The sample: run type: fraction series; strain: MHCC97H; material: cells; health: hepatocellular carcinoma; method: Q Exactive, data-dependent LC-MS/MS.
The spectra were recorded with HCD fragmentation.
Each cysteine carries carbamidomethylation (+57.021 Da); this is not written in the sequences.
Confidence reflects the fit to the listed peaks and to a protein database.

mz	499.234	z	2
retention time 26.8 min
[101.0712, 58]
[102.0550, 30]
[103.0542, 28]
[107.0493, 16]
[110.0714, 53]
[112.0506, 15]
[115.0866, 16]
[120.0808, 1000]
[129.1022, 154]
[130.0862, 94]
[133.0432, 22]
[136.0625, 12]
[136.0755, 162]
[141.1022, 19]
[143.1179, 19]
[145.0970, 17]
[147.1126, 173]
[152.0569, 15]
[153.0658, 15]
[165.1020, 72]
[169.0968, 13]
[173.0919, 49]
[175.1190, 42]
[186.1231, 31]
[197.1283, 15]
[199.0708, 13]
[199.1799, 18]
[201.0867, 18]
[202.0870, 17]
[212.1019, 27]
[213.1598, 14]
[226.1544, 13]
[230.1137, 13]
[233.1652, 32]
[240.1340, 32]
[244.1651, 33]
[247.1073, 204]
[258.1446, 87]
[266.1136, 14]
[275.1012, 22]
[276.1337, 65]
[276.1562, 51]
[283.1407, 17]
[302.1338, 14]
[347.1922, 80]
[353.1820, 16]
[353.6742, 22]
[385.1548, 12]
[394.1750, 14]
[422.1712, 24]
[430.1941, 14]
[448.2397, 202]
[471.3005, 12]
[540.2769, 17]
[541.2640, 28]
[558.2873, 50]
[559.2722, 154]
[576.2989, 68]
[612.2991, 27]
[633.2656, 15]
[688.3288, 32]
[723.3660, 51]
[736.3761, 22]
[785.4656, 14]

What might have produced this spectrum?
1. (pyro)-QYFQTAEK (very high)

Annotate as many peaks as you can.
147.1126 is y1+ | 276.1562 is y2+ | 347.1922 is y3+ | 448.2397 is y4+ | 576.2989 is y5+ | 723.3660 is y6+ | 275.1012 is b2+ | 422.1712 is b3+ | 129.1022 is y1-H2O+ | 130.0862 is y1-NH3+ | 258.1446 is y2-H2O+ | 558.2873 is y5-H2O+ | 559.2722 is y5-NH3+ | 353.1820 is y6-H2O++ | 353.6742 is y6-NH3++ | 633.2656 is b5-H2O+ | 247.1073 is a2+ | 394.1750 is a3+ | 145.0970 is int TA-CO | 173.0919 is int TA | 201.0867 is int AE | 212.1019 is int QT-H2O | 230.1137 is int QT | 276.1337 is int FQ | 302.1338 is int TAE | 430.1941 is int QTAE | 101.0712 is Imm-Q | 102.0550 is Imm-E | 120.0808 is Imm-F | 136.0755 is Imm-Y

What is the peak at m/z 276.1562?
The ion observed at m/z 276.1562 is y2+. It represents the last 2 residues (EK), charge 1+.

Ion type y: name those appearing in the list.
y1, y2, y3, y4, y5 and y6.